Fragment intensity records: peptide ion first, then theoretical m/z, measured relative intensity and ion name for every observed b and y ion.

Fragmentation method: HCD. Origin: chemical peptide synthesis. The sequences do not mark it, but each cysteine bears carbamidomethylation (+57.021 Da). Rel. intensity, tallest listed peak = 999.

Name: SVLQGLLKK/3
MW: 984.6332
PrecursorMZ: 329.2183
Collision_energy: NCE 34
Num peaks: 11
147.113 631 y1
187.108 401 b2
251.192 25 y4^2
275.208 944 y2
343.732 49 y6^2
388.292 488 y3
400.274 31 y7^2
501.376 78 y4
558.397 999 y5
686.456 331 y6
799.540 36 y7

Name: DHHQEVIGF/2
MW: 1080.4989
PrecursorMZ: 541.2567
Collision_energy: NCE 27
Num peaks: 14
166.086 519 y1
223.108 805 y2
253.093 18 b2
324.130 179 b5^2
336.192 177 y3
373.664 539 b6^2
390.152 82 b3
430.206 174 b7^2
458.717 245 b8^2
518.211 60 b4
647.253 337 b5
746.322 999 b6
859.406 534 b7
916.427 174 b8

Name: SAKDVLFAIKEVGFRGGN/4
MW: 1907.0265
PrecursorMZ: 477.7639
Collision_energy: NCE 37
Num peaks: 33
133.061 112 y1
159.076 84 b2
190.082 11 y2
201.603 11 b4^2
247.104 23 y3
287.171 109 b3
304.151 6 y6^2
307.679 5 b6^2
353.685 8 y7^2
381.213 13 b7^2
402.198 659 b4
403.205 205 y4
416.732 12 b8^2
473.274 200 b9^2
482.254 423 y9^2
501.267 999 b5
538.796 103 y10^2
550.273 150 y5
574.315 134 y11^2
601.843 8 b11^2
607.295 611 y6
614.351 333 b6
647.849 155 y12^2
704.391 10 y13^2
706.363 474 y7
761.419 35 b7
831.472 21 b15^2
832.456 30 b8
835.406 646 y8
945.540 21 b9
963.501 271 y9
1076.585 39 y10
1147.622 9 y11

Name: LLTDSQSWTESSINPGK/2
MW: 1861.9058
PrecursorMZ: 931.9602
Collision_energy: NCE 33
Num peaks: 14
147.113 112 y1
204.134 65 y2
227.175 227 b2
301.187 589 y3
328.223 58 b3
415.230 198 y4
528.314 48 y5
615.346 74 y6
658.341 52 b6
702.378 129 y7
932.468 999 y9
1118.548 127 y10
1205.580 178 y11
1420.670 63 y13

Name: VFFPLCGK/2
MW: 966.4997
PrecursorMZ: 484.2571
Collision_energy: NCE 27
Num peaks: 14
147.113 11 y1
204.134 13 y2
239.128 1 y4^2
247.144 655 b2
287.655 123 y5^2
361.189 231 y6^2
364.165 161 y3
394.213 37 b3
434.723 7 y7^2
477.249 81 y4
491.265 3 b4
574.302 999 y5
721.370 999 y6
868.439 162 y7

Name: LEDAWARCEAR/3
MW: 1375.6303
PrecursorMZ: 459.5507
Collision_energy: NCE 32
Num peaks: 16
175.119 112 y1
243.134 96 b2
246.156 306 y2
346.169 14 y5^2
358.161 25 b3
375.199 12 y3
381.687 53 y6^2
474.727 94 y7^2
501.727 21 b8^2
510.246 643 y8^2
535.229 55 y4
567.759 999 y9^2
632.280 769 y10^2
691.330 2 y5
762.368 5 y6
1002.446 9 b8

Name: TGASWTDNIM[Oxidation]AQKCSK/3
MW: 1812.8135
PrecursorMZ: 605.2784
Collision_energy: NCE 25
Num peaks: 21
159.076 335 b2
230.114 193 b3
234.145 6 y2
317.146 78 b4
394.175 23 y3
434.704 17 y7^2
503.225 22 b5
522.270 23 y4
548.268 63 y9^2
604.273 7 b6
605.781 173 y10^2
650.329 16 y5
656.305 655 y11^2
721.366 29 y6
749.345 731 y12^2
792.861 999 y13^2
828.379 542 y14^2
856.890 302 y15^2
868.402 29 y7
1095.529 5 y9
1210.555 7 y10